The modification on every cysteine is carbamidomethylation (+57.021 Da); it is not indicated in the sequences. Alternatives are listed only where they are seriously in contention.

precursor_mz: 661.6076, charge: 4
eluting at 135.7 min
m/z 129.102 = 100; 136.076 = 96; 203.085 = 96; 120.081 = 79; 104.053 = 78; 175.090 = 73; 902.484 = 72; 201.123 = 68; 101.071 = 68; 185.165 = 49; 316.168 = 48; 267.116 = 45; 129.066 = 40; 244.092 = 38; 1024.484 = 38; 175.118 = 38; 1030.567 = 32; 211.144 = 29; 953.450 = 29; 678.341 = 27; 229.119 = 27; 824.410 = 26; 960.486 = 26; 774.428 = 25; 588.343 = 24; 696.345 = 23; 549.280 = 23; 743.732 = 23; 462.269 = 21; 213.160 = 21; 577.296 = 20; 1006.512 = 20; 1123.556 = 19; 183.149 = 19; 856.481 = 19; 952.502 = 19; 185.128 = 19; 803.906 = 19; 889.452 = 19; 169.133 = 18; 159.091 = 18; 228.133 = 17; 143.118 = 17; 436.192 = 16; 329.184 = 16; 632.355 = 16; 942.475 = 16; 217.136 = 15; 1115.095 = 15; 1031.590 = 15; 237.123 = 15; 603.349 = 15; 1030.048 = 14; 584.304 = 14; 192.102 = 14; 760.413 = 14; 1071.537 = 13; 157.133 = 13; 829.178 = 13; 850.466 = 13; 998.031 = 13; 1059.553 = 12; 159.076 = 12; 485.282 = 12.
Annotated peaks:
ion	m/z
y(1)	175.118
y(3)	436.192
y(4)	549.280
y(5)	696.345
y(6)	824.410
y(7)	953.450
y(8)	1024.484
y(9)	1123.556
y(18)²⁺	1030.048
y(20)²⁺	1115.095
y(20)³⁺	743.732
b(2)	203.085
b(3)	316.168
y(4)-CH4SO	485.282
y(6)-CH4SO	760.413
y(7)-CH4SO	889.452
y(8)-CH4SO	960.486
y(9)-CH4SO	1059.553
a(2)	175.090
internal GLG	228.133
Q immonium	101.071
M immonium	104.053
F immonium	120.081
Putative peptide: MALVGLGVSHSVLKQVAEQFLNM[+15.9949]R 99%
Modifications: oxidation on M23
Chemical formula: C116H195N33O33S2
Theoretical neutral mass: 2642.4036 Da
Error: -0.9 ppm
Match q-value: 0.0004
Organism: Mus musculus
Residues whose order the peaks leave open: M1-A2, G5-L6, G7-Q15, N22-M23

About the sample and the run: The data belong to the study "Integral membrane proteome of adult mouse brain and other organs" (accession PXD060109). The sample was obtained from Mus musculus. Label-free quantitative proteomics of integral membrane fractions from brain and other organs of adult wild-type mice, used to compare the abundance of calcium transport systems (PMCA, NCX, SERCA) across tissues. There is one run per tissue. Sample details: genotype: wild type; material: heart; extract: integral membrane fraction (carbonate-extracted); time: adult. Digestion enzyme: trypsin.